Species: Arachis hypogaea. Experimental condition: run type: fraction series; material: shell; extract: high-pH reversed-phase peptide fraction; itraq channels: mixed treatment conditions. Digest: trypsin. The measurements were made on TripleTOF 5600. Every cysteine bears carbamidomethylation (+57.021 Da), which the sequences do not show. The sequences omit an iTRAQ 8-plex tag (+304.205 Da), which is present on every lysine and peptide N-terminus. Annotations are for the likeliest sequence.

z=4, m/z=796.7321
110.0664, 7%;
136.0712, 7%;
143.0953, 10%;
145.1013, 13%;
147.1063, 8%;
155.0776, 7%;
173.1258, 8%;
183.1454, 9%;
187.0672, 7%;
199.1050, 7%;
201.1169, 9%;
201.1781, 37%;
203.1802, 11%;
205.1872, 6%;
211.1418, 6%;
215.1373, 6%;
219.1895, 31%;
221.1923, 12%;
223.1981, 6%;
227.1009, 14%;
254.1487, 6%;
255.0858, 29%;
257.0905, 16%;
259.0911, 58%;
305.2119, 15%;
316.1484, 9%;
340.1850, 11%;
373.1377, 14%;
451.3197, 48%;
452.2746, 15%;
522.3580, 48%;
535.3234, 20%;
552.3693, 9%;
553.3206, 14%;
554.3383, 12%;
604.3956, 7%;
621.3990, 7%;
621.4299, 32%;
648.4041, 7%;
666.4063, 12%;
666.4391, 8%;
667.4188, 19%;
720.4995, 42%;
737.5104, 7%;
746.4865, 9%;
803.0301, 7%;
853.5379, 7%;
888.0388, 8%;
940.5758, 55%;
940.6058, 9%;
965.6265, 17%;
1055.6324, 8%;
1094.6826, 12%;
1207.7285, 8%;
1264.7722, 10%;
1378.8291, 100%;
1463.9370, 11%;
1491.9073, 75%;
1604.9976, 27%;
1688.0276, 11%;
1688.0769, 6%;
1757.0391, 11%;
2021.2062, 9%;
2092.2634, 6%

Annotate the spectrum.
- tag ion, 305.2119
- y1, 451.3197
- y2, 522.3580
- y3-NH3, 604.3956
- y3, 621.4299
- y4, 720.4995
- b1, 737.5104
- b10^2+, 853.5379
- b11-H2O^2+, 888.0388
- b3, 965.6265
- b4, 1094.6826
- b5, 1207.7285
- b6, 1264.7722
- b7, 1378.8291
- b8, 1491.9073
- b9, 1604.9976
- b10-H2O, 1688.0276
- b13, 2021.2062
- b14, 2092.2634

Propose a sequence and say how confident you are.
KLDELGNLITSLDAGDSIVVAK
Conf.: 0.99
Could also be: none

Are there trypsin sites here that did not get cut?
1, after K1.

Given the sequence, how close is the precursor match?
By calculation the m/z is 796.7205, which means an error of +14.5 ppm.

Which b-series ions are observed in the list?
b1, b3, b4, b5, b6, b7, b8, b9, b10, b13 and b14.